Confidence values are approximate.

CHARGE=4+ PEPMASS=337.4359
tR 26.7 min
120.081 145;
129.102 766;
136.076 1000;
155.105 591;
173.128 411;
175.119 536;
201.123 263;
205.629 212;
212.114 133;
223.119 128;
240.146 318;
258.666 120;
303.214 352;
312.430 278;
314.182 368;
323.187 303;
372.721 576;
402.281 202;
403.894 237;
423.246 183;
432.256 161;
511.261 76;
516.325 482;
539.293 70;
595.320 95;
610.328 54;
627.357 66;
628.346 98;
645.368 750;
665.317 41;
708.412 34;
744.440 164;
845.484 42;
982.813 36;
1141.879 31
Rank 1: M[Oxidation]RPTTVENVKR
Assignment confidence: confident
Intensity explained: 57%
Cleavages seen: 7 of 10
From protein: Bifunctional 3'-5' exonuclease/ATP-dependent helicase WRN (WRN, Q14191)
Residues: 1190-1200
Observed mass: 1345.714 Da
Assigned peaks: 175.12 is y1, 303.21 is y2, 402.28 is y3, 516.33 is y4, 258.67 is y4++, 645.37 is y5, 323.19 is y5++, 744.44 is y6, 372.72 is y6++, 845.48 is y7, 423.25 is y7++, 627.36 is y5-H2O, 628.35 is y5-NH3, 314.18 is y5-H2O++, 240.15 is b2-CH4SO, 539.29 is b5-CH4SO, 173.13 is internal TV-CO, 201.12 is internal TV

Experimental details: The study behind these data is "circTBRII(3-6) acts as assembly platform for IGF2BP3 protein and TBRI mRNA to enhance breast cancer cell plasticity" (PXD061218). Source species: Homo sapiens. Recorded for this sample: strain: MDA-MB-231; material: cell lysate; extract: RNA pull-down with biotinylated antisense probe, on-bead tryptic digest. The digesting enzyme was trypsin. Spectra from Orbitrap Exploris 480, fragmentation method HCD.